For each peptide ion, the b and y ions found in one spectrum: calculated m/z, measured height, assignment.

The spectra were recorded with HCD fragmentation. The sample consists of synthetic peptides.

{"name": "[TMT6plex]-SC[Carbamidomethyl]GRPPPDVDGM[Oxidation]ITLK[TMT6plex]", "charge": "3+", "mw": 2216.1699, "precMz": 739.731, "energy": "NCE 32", "mz": [345.681, 376.276, 489.360, 548.774, 590.407, 655.822, 684.332, 690.355, 703.492, 757.850, 764.418, 814.392, 907.548, 1096.541, 1121.644], "intensity": [80, 160, 120, 999, 200, 519, 40, 120, 80, 80, 80, 40, 80, 40, 80], "assignment": ["b4++", "y1+", "y2+", "b8++", "y3+", "b10++", "b11++", "b4+", "y4+", "b12++", "y12++", "b13++", "y6+", "b8+", "y8+"]}

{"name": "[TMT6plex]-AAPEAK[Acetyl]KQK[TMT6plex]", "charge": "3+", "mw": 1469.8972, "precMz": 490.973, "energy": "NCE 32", "mz": [301.207, 316.718, 372.244, 376.276, 401.771, 437.290, 504.334, 548.322, 550.337, 585.856, 598.340, 632.429, 669.377, 802.535, 839.482], "intensity": [80, 150, 480, 929, 170, 360, 999, 140, 130, 50, 470, 480, 320, 50, 270], "assignment": ["b1+", "y3++", "b2+", "y1+", "y4++", "y5++", "y2+", "b8++", "y7++", "y8++", "b4+", "y3+", "b5+", "y4+", "b6+"]}

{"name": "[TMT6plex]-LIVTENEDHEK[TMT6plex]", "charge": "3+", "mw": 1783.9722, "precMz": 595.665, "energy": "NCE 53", "mz": [321.692, 343.254, 376.276, 456.338, 505.318, 555.407, 642.377, 656.454, 785.497, 899.540], "intensity": [50, 999, 410, 799, 340, 290, 60, 100, 40, 20], "assignment": ["y3++", "b1+", "y1+", "b2+", "y2+", "b3+", "y3+", "b4+", "b5+", "b6+"]}

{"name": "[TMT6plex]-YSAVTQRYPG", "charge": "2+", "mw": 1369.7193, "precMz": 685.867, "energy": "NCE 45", "mz": [173.092, 336.155, 393.234, 480.266, 492.257, 518.293, 551.303, 620.315, 650.371, 721.363, 751.419, 820.431, 879.477, 891.468, 978.500], "intensity": [969, 130, 370, 470, 120, 70, 999, 60, 579, 50, 180, 30, 100, 40, 80], "assignment": ["y2+", "y3+", "b1+", "b2+", "y4+", "b7++", "b3+", "y5+", "b4+", "y6+", "b5+", "y7+", "b6+", "y8+", "y9+"]}

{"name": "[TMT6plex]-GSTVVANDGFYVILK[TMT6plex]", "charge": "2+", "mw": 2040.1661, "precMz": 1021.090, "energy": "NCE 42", "mz": [287.192, 374.224, 376.276, 475.271, 489.360, 574.340, 602.444, 673.408, 701.512, 744.445, 858.488, 864.576, 973.515, 1030.537, 1068.666, 1177.605, 1183.692, 1297.735, 1340.668, 1368.772, 1439.737], "intensity": [170, 310, 609, 849, 460, 999, 280, 639, 110, 250, 80, 60, 200, 200, 40, 140, 10, 20, 60, 20, 30], "assignment": ["b1+", "b2+", "y1+", "b3+", "y2+", "b4+", "y3+", "b5+", "y4+", "b6+", "b7+", "y5+", "b8+", "b9+", "y7+", "b10+", "y8+", "y9+", "b11+", "y10+", "b12+"]}

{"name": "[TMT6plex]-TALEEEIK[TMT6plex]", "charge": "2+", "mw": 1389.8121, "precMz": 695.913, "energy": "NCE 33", "mz": [331.218, 376.276, 402.255, 489.360, 515.339, 618.402, 644.382, 747.445, 773.424, 876.488, 902.467, 989.572, 1015.551, 1060.609], "intensity": [659, 999, 729, 659, 579, 480, 649, 609, 500, 589, 909, 480, 480, 589], "assignment": ["b1+", "y1+", "b2+", "y2+", "b3+", "y3+", "b4+", "y4+", "b5+", "y5+", "b6+", "y6+", "b7+", "y7+"]}

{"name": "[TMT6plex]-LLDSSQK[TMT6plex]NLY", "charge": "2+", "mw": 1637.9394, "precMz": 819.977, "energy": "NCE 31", "mz": [343.254, 456.338, 571.365, 615.877, 658.397, 672.898, 729.440, 745.429, 766.466, 873.488, 894.525, 981.557, 1068.589, 1183.616, 1230.746, 1296.700], "intensity": [420, 230, 929, 260, 130, 829, 999, 100, 180, 120, 90, 120, 859, 320, 10, 460], "assignment": ["b1+", "b2+", "b3+", "b7++", "b4+", "b8++", "b9++", "b5+", "y4+", "b6+", "y5+", "y6+", "y7+", "y8+", "b7+", "y9+"]}

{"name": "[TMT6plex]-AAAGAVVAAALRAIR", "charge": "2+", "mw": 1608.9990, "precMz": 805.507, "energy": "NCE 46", "mz": [175.119, 288.203, 301.207, 359.240, 372.244, 385.753, 421.272, 443.282, 500.303, 571.340, 626.390, 670.409, 769.477, 770.500, 840.514, 911.551, 982.588, 1095.672], "intensity": [500, 60, 999, 210, 749, 60, 100, 370, 380, 639, 130, 500, 190, 70, 130, 120, 60, 60], "assignment": ["y1+", "y2+", "b1+", "y3+", "b2+", "y7++", "y8++", "b3+", "b4+", "b5+", "b12++", "b6+", "b7+", "y7+", "b8+", "b9+", "b10+", "b11+"]}